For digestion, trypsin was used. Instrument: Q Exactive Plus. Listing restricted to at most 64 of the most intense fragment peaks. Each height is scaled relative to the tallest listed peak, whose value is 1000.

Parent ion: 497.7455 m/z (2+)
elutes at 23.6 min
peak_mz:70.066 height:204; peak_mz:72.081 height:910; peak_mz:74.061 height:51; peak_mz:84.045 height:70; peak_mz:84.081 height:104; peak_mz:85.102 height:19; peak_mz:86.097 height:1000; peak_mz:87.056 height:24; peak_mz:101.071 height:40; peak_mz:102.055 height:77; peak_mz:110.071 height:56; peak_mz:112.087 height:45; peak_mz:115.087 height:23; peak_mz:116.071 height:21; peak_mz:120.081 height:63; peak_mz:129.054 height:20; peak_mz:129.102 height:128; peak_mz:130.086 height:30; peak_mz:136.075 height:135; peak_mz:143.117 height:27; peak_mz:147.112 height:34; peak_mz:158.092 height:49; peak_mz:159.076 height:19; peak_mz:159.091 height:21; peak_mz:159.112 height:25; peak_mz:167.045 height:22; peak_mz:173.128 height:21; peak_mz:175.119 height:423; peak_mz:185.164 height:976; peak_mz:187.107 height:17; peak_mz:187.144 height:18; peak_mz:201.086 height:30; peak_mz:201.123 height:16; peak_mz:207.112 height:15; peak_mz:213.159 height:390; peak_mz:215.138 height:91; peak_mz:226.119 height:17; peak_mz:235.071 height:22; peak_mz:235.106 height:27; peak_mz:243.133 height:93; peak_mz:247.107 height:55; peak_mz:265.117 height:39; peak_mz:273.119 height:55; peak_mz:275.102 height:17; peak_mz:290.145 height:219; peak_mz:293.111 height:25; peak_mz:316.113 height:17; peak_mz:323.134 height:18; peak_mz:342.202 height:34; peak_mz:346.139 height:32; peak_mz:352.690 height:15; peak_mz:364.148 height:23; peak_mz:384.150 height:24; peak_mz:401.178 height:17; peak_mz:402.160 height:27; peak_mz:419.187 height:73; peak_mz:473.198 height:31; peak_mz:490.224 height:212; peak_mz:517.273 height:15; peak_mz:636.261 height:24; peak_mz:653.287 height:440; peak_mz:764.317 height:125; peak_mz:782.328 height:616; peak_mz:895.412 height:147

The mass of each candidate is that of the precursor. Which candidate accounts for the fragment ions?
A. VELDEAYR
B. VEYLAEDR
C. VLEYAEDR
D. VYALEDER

C, namely VLEYAEDR.

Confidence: 99%
Assigned peaks:
175.12: y1 +R
290.15: y2 +D
419.19: y3 +E
490.22: y4 +A
653.29: y5 +Y
782.33: y6 +E
895.41: y7 +L
213.16: b2 +VL
342.20: b3 +E
158.09: y1-NH3
273.12: y2-NH3
401.18: y3-H2O
402.16: y3-NH3
473.20: y4-NH3
636.26: y5-NH3
764.32: y6-H2O
185.16: a2
201.09: internal-AE
207.11: internal-YA-CO
215.14: internal-LE-CO
235.11: internal-YA
243.13: internal-LE
265.12: internal-EY-CO
275.10: internal-EY-H2O
293.11: internal-EY
316.11: internal-AED
346.14: internal-EYA-H2O
364.15: internal-EYA
72.08: Imm-V
84.05: Imm-E-H2O
86.10: Imm-L/I
102.06: Imm-E
112.09: Imm-R-NH3
136.08: Imm-Y